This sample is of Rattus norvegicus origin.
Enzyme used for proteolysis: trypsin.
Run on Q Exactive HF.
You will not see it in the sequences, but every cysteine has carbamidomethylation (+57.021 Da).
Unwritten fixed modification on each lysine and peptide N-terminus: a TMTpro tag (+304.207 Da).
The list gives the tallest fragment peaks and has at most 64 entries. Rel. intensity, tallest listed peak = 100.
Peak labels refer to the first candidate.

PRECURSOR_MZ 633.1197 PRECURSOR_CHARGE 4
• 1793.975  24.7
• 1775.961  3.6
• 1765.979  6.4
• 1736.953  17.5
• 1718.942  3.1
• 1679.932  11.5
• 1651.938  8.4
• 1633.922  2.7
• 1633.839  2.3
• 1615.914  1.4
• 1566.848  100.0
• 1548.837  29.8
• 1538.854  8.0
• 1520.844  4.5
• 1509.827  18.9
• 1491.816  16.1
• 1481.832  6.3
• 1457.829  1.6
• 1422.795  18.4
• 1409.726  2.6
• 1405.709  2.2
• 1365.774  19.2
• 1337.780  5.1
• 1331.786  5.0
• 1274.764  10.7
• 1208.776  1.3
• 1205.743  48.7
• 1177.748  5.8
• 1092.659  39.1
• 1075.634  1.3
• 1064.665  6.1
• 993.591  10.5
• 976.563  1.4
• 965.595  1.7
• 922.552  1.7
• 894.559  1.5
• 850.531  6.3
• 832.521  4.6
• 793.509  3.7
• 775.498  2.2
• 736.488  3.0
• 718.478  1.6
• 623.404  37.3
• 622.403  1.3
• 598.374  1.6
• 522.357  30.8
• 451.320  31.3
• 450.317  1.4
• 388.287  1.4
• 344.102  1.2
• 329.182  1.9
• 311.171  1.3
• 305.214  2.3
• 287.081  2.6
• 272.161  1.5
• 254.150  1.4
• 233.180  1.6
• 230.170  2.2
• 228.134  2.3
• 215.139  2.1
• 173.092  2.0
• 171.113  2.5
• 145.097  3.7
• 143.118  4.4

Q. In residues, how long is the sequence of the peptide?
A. Peptide length = 19 residues.

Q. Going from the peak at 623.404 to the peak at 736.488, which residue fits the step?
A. It works out to 113.084, which fits leucine or isoleucine (L/I) (residue mass 113.084).

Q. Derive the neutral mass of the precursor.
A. 2528.450 Da, which is the difference m/z − 1.00728 multiplied by 4.

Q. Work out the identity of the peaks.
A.
451.320  y1
522.357  y2
623.404  y3
736.488  y4
793.509  y5
850.531  y6
598.374  b2
922.552  b5
993.591  b6
1092.659  b7
1205.743  b8
1365.774  b9
1422.795  b10
1509.827  b11
1566.848  b12
1679.932  b13
1736.953  b14
1793.975  b15
718.478  y4-H2O
775.498  y5-H2O
832.521  y6-H2O
976.563  b6-NH3
1075.634  b7-NH3
1491.816  b11-H2O
1548.837  b12-H2O
1718.942  b14-H2O
1775.961  b15-H2O
894.559  a5
965.595  a6
1064.665  a7
1177.748  a8
1337.780  a9
1481.832  a11
1538.854  a12
1651.938  a13
1765.979  a15
143.118  int(VA-CO)
145.097  int(TA-CO)
171.113  int(VA)
173.092  int(TA)
215.139  int(LT)
228.134  int(QV)
254.150  int(GLT-H2O)
272.161  int(GLT)
329.182  int(GGLT)
305.214  intact tag

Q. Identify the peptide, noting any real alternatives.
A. HRPQVAVICGSGLGGLTAK
Confidence: 99%
Alternatives: none

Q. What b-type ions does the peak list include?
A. b2, b5, b6, b7, b8, b9, b10, b11, b12, b13, b14 and b15.

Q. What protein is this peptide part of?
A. Purine nucleoside phosphorylase (Pnp, P85973), residues 23 to 41.